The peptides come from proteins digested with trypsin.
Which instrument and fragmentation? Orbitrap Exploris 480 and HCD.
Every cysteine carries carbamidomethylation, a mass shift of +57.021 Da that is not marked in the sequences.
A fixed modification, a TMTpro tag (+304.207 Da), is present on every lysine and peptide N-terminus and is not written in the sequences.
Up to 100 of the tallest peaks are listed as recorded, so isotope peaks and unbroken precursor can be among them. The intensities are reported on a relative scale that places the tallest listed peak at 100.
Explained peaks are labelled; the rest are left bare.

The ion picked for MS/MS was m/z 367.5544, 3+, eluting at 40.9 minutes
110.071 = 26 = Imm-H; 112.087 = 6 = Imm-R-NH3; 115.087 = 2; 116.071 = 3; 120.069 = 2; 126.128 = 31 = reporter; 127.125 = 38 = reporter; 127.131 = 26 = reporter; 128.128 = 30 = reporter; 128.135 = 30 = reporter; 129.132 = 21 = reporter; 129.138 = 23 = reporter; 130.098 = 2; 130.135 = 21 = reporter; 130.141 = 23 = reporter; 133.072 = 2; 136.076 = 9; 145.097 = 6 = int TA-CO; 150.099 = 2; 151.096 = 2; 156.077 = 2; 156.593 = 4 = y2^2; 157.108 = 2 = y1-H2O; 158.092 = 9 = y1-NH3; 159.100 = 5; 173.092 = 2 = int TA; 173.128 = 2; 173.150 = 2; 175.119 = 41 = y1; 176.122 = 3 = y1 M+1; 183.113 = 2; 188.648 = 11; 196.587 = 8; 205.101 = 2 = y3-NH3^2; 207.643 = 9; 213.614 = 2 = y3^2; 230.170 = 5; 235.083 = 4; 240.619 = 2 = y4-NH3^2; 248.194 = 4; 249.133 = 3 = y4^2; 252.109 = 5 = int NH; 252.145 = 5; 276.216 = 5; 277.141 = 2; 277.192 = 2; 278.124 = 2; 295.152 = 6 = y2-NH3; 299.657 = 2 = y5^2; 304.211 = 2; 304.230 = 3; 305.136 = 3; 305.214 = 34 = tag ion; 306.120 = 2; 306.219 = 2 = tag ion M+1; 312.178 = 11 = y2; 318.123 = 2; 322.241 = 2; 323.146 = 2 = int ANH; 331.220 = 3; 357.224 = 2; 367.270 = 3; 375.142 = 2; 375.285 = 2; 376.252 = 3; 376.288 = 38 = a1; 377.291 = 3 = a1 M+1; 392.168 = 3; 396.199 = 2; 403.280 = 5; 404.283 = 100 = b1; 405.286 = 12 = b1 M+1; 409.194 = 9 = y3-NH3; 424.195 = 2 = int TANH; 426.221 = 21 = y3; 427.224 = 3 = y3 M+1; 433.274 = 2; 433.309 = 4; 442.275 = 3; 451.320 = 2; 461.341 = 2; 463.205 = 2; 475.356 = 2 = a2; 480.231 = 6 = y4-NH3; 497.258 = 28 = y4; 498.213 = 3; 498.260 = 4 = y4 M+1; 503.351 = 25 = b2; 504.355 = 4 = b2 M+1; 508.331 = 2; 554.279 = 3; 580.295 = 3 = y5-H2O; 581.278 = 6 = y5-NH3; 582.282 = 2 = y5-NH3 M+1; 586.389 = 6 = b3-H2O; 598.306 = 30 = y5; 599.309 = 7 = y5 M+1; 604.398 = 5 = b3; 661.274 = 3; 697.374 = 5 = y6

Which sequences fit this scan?
VVTANHR (almost certain, 99%)

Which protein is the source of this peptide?
GTPase-activating protein and VPS9 domain-containing protein 1 (GAPVD1, Q14C86), residues 1354 to 1360.

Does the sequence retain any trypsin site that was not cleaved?
Zero.